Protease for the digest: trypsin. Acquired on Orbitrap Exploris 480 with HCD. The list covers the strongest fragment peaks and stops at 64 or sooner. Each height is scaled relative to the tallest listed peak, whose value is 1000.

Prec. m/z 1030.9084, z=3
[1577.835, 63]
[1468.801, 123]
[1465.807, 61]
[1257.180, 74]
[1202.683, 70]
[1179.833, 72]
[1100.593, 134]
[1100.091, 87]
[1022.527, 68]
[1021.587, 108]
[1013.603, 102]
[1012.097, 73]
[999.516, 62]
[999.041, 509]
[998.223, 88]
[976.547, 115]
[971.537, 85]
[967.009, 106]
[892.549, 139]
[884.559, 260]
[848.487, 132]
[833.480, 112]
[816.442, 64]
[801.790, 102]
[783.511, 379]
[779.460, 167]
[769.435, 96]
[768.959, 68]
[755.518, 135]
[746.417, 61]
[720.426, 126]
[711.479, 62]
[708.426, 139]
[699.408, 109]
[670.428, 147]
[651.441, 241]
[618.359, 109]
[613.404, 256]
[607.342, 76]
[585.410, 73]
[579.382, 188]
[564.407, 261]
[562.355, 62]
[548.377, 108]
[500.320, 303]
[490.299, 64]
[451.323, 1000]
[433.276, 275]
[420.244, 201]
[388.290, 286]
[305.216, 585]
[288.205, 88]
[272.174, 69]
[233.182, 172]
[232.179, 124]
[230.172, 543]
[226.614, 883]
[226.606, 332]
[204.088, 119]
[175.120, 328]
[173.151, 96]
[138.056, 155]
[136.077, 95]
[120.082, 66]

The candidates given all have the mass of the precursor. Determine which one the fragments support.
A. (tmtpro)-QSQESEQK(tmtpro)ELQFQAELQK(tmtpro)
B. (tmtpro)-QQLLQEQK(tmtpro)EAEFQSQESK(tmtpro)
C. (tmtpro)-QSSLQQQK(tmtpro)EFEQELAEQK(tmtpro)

(tmtpro)-QSSLQQQK(tmtpro)EFEQELAEQK(tmtpro), listed as C. Totals of matched b and y ions: 6 for A, 2 for B and 15 for C.

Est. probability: 99%
Interpreted peaks: {"451.323": "y1", "305.216": "tag ion", "433.276": "b1", "579.382": "y2", "779.460": "y4", "708.426": "y3", "892.549": "y5", "1100.593": "b13++ 13C", "848.487": "b5", "720.426": "b4", "976.547": "b6", "833.480": "b9++", "1021.587": "y6", "1100.091": "b13++", "971.537": "b11++", "607.342": "b3", "768.959": "b8++", "120.082": "Imm-F", "562.355": "y2-NH3"}